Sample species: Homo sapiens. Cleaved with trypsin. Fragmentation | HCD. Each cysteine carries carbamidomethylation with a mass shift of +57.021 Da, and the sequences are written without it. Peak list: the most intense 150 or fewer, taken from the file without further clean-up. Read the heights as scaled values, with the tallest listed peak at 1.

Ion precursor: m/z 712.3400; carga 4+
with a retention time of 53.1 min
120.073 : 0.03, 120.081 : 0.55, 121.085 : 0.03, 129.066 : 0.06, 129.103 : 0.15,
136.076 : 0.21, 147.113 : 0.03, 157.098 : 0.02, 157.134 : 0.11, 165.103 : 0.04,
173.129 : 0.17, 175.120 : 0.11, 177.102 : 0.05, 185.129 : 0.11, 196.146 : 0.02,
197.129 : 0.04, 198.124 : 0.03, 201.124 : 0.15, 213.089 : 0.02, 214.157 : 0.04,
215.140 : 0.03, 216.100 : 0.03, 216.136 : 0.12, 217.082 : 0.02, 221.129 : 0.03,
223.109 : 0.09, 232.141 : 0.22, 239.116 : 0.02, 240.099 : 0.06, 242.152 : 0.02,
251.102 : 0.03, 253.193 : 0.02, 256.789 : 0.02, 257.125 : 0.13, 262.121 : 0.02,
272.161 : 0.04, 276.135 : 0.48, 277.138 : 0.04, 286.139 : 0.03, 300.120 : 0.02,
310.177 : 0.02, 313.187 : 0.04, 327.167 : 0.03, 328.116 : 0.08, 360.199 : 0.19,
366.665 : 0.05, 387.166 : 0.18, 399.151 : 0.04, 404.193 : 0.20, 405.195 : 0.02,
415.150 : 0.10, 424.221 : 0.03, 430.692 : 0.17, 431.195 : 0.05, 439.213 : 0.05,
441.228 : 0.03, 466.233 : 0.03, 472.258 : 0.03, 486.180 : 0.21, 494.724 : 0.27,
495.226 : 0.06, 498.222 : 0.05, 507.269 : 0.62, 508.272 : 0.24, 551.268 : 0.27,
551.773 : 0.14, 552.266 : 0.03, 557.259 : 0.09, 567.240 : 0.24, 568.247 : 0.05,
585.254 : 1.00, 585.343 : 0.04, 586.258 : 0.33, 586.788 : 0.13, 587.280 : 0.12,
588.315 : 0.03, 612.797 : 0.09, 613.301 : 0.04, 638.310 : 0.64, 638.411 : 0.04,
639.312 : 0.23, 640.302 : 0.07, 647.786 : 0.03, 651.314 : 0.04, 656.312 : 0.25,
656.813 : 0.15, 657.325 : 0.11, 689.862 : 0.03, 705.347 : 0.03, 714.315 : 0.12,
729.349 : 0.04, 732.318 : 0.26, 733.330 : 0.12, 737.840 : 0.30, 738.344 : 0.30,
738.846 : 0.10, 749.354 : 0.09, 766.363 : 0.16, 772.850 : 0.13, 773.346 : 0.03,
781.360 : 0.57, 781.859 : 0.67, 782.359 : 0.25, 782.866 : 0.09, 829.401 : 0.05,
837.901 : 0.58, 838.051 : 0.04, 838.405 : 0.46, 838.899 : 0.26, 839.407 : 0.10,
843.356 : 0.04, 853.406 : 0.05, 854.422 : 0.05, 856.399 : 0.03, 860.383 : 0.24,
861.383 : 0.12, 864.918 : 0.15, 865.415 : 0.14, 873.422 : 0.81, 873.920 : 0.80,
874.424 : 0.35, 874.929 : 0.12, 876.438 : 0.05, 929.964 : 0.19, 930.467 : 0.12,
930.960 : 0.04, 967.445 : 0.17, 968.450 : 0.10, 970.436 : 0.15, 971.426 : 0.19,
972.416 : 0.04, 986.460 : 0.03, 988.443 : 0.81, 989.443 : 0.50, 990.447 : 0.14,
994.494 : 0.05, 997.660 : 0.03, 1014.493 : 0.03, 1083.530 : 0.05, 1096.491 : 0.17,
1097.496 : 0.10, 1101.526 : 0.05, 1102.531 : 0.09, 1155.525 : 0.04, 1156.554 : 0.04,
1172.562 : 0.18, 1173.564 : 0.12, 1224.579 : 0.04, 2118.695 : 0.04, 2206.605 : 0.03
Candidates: {"SPDDAVFQQIALSYSKENSQMFQGR": 0.85, "PSDDAVFQQIALSYSKENSQMFQGR": 0.15}
PTMs: none
Molecular formula: C123H188N34O42S
Calculated monoisotopic mass: 2845.3341 Da
Precursor mass error: -1.1 ppm
Source protein: Carboxypeptidase D (CPD, O75976)
Position in protein: 694-718
Protein's organism: Homo sapiens
Observed mass: 2845.331 Da
Order not shown by the fragments: S1-D3
Peaks accounted for for the first candidate:
175.120: y1
232.141: y2
360.199: y3
507.269: y4
638.310: y5
766.363: y6
853.406: y7
967.445: y8
1096.491: y9
1224.579: y10
612.797: y10²⁺
656.312: y11²⁺
737.840: y12²⁺
781.360: y13²⁺
837.901: y14²⁺
873.422: y15²⁺
929.964: y16²⁺
300.120: b3
415.150: b4
486.180: b5
585.254: b6
732.318: b7
860.383: b8
988.443: b9
1101.526: b10
1172.562: b11
772.850: y13-NH3²⁺
864.918: y15-NH3²⁺
567.240: b6-H2O
714.315: b7-H2O
843.356: b8-NH3
970.436: b9-H2O
971.426: b9-NH3
1155.525: b11-NH3
157.098: a2
557.259: a6
157.134: internal IA-CO
173.129: internal LS-CO
185.129: internal IA
198.124: internal SK-H2O
201.124: internal LS
213.089: internal PD
214.157: internal QI-CO
216.100: internal SQ
216.136: internal SK
223.109: internal SY-CO
242.152: internal QI
251.102: internal SY
257.125: internal QQ
272.161: internal ALS
276.135: internal FQ
286.139: internal DAV
313.187: internal QIA
328.116: internal PDD
399.151: internal PDDA
404.193: internal FQQ
466.233: internal SYSK
498.222: internal PDDAV
120.081: immonium F
136.076: immonium Y
121.085: immonium F M+1
277.138: internal FQ M+1
405.195: internal FQQ M+1
508.272: y4 M+1
568.247: b6-H2O M+1
586.258: b6 M+1
613.301: y10²⁺ M+1
639.312: y5 M+1
656.813: y11²⁺ M+1
738.344: y12²⁺ M+1
738.846: y12²⁺ M+2
773.346: y13-NH3²⁺ M+1
781.859: y13²⁺ M+1
782.359: y13²⁺ M+2
782.866: y13²⁺ M+3
838.405: y14²⁺ M+1
861.383: b8 M+1
865.415: y15-NH3²⁺ M+1
873.920: y15²⁺ M+1
874.424: y15²⁺ M+2
874.929: y15²⁺ M+3
930.467: y16²⁺ M+1
968.450: y8 M+1
989.443: b9 M+1
990.447: b9 M+2
1097.496: y9 M+1
1173.564: b11 M+1